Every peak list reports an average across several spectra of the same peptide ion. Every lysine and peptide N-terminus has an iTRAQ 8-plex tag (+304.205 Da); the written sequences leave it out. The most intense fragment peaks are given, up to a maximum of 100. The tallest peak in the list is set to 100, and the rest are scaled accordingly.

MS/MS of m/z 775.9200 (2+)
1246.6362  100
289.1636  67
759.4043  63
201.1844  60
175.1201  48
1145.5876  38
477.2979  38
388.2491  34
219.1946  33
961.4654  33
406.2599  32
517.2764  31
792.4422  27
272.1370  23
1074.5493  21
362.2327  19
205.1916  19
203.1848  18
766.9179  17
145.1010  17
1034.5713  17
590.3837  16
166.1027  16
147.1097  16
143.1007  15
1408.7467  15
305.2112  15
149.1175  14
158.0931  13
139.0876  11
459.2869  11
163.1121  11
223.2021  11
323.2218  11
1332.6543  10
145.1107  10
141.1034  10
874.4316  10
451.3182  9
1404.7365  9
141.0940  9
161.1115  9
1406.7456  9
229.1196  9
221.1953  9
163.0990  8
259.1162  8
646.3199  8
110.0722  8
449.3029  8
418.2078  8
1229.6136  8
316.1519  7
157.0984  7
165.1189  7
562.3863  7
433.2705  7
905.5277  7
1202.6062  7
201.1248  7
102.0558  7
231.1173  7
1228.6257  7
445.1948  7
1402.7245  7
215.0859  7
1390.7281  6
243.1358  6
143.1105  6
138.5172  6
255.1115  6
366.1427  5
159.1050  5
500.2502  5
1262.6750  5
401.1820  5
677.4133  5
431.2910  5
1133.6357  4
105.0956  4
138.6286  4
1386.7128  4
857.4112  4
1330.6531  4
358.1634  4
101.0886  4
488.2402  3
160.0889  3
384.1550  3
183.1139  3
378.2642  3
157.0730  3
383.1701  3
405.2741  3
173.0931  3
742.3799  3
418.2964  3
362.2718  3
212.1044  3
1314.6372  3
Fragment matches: y(1) 175.12, y(2) 289.16, y(3) 418.21, y(4) 517.28, y(5) 646.32, y(6) 759.40, y(7) 874.43, y(8) 961.47, y(9) 1074.55, y(10) 1145.59, b(1) 406.26, b(2) 477.30, b(3) 590.38, b(4) 677.41, b(5) 792.44, b(6) 905.53, b(7) 1034.57, b(8) 1133.64, b(9) 1262.68, y(1)-17 158.09, y(2)-17 272.14, y(3)-17 401.18, y(4)-17 500.25, y(6)-17 742.38, y(7)-17 857.41, b(2)-18 459.29, a(1) 378.26, a(2) 449.30, a(3) 562.39, parent-18^2 766.92, internal-IS-18 183.11, internal-IS 201.12, internal-DL 229.12, internal-LE 243.14, internal-ISD 316.15, internal-DLE 358.16, internal-SDLE 445.19, immonium E 102.06, cleaved tag 305.21
ID: TAISDLEVENR - 0.99
Chemical formula: C58[13C]7H111N18[15N]O24
Monoisotopic mass: 1549.8255 Da
Intensity explained: 48%
From protein: Valine--tRNA ligase (valS, P07118)
Residues: 181-191
Species: Escherichia coli
Order not shown by the fragments: none

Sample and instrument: Sample from Escherichia coli. The experiment used HCD for fragmentation.